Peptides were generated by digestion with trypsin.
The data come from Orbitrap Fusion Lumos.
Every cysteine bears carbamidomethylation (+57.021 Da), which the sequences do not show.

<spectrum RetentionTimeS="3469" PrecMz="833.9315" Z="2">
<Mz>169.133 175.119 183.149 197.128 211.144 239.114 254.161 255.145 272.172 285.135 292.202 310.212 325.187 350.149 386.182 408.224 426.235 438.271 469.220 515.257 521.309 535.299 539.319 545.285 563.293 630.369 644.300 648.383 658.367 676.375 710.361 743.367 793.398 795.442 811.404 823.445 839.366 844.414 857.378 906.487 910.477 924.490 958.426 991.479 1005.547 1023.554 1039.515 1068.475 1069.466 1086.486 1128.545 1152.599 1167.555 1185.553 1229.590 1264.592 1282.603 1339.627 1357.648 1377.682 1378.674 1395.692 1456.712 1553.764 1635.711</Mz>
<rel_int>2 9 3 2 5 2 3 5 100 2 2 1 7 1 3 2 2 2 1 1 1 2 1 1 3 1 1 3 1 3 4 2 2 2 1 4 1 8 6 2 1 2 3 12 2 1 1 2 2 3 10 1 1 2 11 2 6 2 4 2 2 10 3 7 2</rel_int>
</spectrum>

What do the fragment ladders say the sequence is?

With a charge of 2+, the precursor at m/z 833.9315 amounts to 1665.848 Da as a neutral molecule.

Reading the y ions from the C-terminus, with water plus a proton (19.018) as the start:
y1 175.119: +156.101 = R
y2 272.172: +97.053 = P
y4 515.257: +243.085 = a gap that could be D + Q, or E + N, or G + W
y5 644.300: +129.043 = E
y6 743.367: +99.067 = V
y7 844.414: +101.047 = T
y8 991.479: +147.065 = F
y9 1128.545: +137.066 = H
y10 1229.590: +101.045 = T
y11 1357.648: +128.058 = Q
y12 1456.712: +99.064 = V
y13 1553.764: +97.052 = P
From: last y ion; to: whole peptide (MH+); difference: 113.09 = L/I

Starting from a proton (1.007), the b series reads from the N-terminus:
b2 211.144: +210.137 = a gap that could be L/I + P
b3 310.212: +99.068 = V
b4 438.271: +128.059 = Q
b5 539.319: +101.048 = T
b6 676.375: +137.056 = H
b7 823.445: +147.070 = F
b8 924.490: +101.045 = T
b9 1023.554: +99.064 = V
b10 1152.599: +129.045 = E
b12 1395.692: +243.093 = a gap that could be D + Q, or E + N, or G + W
From the end of the b ladder to the whole peptide (MH+, less water): 253.15 = a gap that could be P + R

Reading, N- to C-terminus: LPVQTHFTVE[gap 243.093]PR (unresolved stretches are given as masses). Read L as L or I.

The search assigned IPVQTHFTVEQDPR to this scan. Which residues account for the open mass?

- QD: calculated 243.086, observed 243.093
Its calculated mass is 1665.847 Da, and the precursor gives 1665.848.

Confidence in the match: 0.99
Explained peaks: 169.133 [internal-PV-CO]; 175.119 [y1]; 183.149 [a2]; 197.128 [internal-PV]; 211.144 [b2]; 239.114 [internal-TH]; 254.161 [y2-H2O]; 255.145 [y2-NH3]; 272.172 [y2]; 285.135 [internal-HF]; 292.202 [b3-H2O]; 310.212 [b3]; 325.187 [internal-PVQ]; 386.182 [internal-THF]; 426.235 [internal-PVQT]; 438.271 [b4]; 515.257 [y4]; 521.309 [b5-H2O]; 539.319 [b5]; 563.293 [internal-PVQTH]; 644.300 [y5]; 648.383 [a6]; 658.367 [b6-H2O]; 676.375 [b6]; 710.361 [internal-PVQTHF]; 743.367 [y6]; 823.445 [b7]; 844.414 [y7]; 906.487 [b8-H2O]; 924.490 [b8]; 991.479 [y8]; 1005.547 [b9-H2O]; 1023.554 [b9]; 1128.545 [y9]; 1152.599 [b10]; 1229.590 [y10]; 1339.627 [y11-H2O]; 1357.648 [y11]; 1377.682 [b12-H2O]; 1378.674 [b12-NH3]; 1395.692 [b12]; 1456.712 [y12]; 1553.764 [y13]